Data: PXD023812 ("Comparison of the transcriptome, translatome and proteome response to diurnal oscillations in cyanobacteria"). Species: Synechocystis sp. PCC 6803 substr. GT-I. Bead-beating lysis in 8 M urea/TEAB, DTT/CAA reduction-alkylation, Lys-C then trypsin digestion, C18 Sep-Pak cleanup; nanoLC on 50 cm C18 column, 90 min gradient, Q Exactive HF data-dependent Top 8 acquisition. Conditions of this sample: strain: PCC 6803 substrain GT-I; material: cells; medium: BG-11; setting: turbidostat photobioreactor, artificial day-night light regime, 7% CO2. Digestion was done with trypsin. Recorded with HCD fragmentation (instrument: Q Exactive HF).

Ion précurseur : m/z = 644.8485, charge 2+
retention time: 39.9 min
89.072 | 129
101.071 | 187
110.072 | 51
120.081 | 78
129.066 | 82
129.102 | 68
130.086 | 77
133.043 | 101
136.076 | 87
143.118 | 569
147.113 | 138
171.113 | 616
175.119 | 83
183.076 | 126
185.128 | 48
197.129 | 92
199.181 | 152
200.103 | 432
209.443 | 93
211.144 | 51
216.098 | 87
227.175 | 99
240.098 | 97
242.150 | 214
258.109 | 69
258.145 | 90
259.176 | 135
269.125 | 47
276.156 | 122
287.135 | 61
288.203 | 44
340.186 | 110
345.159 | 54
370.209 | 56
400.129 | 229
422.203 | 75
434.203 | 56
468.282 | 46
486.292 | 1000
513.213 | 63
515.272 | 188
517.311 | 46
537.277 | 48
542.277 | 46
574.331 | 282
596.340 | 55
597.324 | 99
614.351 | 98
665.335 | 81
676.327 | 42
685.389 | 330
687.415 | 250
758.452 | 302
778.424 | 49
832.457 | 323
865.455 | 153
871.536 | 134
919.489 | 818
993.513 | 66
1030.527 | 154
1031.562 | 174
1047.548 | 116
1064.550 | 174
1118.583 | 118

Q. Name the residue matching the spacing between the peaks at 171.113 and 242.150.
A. Difference 71.037, in line with alanine (A) (residue mass 71.037).

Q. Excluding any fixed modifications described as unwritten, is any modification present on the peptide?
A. No.

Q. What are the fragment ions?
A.
101.071,Imm-Q
120.081,Imm-F
129.102,y1-H2O
130.086,y1-NH3
143.118,a2
147.113,y1
171.113,b2
185.128,int. LA
200.103,int. AQ
211.144,int. PL
216.098,int. QS
242.150,b3
258.145,y2-H2O
269.125,int. AQS-H2O
276.156,y2
287.135,int. AQS
340.186,int. PLE
370.209,b4
434.203,int. AQSF
468.282,y4-H2O
486.292,y4
515.272,y9-H2O++
596.340,y5-H2O
597.324,y5-NH3
614.351,y5
685.389,y6
832.457,y7
919.489,y8
1030.527,y9-NH3
1047.548,y9
1118.583,y10

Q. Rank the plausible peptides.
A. GLAQSFAQPLEK
How sure: confident

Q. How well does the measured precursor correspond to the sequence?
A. The calculated m/z is 644.8484, so the error is +0.1 ppm.

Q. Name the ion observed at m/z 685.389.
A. The ion at m/z 685.389 is y6, corresponding to the last 6 residues (AQPLEK), charge 1+.

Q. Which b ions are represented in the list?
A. b2, b3 and b4.

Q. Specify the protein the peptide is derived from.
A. histidine kinase (sll1296, P73172), residues 466 to 477.